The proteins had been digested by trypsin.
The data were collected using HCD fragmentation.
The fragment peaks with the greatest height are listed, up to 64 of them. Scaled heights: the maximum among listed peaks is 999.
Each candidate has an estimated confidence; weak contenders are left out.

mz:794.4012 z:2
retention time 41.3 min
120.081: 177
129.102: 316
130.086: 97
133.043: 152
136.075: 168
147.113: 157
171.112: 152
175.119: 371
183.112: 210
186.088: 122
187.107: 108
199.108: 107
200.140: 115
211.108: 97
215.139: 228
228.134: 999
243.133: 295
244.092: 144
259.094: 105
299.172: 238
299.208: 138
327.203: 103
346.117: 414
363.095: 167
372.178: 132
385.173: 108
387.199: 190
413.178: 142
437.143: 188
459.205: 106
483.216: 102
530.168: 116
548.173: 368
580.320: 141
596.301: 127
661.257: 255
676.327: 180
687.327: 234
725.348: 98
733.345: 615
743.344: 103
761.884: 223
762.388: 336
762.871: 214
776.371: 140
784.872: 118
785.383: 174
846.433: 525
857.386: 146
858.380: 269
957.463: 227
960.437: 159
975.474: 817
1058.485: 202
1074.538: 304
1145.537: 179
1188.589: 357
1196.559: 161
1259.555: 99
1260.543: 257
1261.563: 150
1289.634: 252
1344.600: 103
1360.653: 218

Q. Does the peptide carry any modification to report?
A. No, none.

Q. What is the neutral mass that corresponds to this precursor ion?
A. Subtract 1.00728 from the m/z and multiply the result by 2: 1586.788 Da.

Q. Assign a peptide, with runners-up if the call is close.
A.
1. LNATNVELGTSTPDR, secure

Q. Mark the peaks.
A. 171.112 (int LG), 175.119 (y1), 186.088 (int NA), 199.108 (int TP), 200.140 (a2), 211.108 (b2-NH3), 215.139 (int EL-CO), 228.134 (b2), 243.133 (int EL), 299.172 (b3), 387.199 (y3), 596.301 (b6-NH3), 676.327 (y6), 725.348 (b7-NH3), 733.345 (y7), 846.433 (y8), 957.463 (y9-H2O), 975.474 (y9), 1074.538 (y10), 1188.589 (y11), 1289.634 (y12)